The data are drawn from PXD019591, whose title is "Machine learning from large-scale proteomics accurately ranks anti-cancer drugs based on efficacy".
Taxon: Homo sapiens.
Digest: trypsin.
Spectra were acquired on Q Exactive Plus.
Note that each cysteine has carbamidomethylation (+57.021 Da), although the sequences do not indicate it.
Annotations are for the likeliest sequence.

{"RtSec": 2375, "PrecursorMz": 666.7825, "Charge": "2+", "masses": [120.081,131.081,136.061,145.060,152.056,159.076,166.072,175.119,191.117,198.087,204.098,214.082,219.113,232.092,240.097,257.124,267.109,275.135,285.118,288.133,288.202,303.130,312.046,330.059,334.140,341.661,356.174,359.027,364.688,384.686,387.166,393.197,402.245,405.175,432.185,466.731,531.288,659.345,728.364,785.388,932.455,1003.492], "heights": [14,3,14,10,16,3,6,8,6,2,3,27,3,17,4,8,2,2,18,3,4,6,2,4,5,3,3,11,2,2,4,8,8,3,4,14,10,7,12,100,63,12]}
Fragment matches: 785.388 (y7-H3PO4), 932.455 (y8-H3PO4), 214.082 (b3-H2O), 285.118 (b4-H2O), 232.092 (b3), 120.081 (imm. F), 466.731 (y8-H3PO4++), 1003.492 (y9-H3PO4), 728.364 (y6-H3PO4), 531.288 (y4), 145.060 (b2), 402.245 (y3), 393.197 (y7-H3PO4++), 175.119 (y1), 659.345 (y5), 191.117 (int(AF-CO)), 303.130 (b4), 432.185 (b5-H2O), 288.202 (y2), 159.076 (int(SA)), 131.081 (int(SA-CO)), 204.098 (a3), 219.113 (int(AF)), 275.135 (a4), 364.688 (y6-H3PO4++)
Likeliest peptide: SGSAFGS(+79.97)QENLR
Confidence in the match: confident, 99%
PTMs: phosphorylation on S7
Calculated mass: 1331.5507 Da
Precursor mass error: -0.2 ppm
Protein match: Dedicator of cytokinesis protein 7 (DOCK7, Q96N67)
Organism: Homo sapiens
Measured neutral mass: 1331.550 Da
Specificity: one end was not made by the enzyme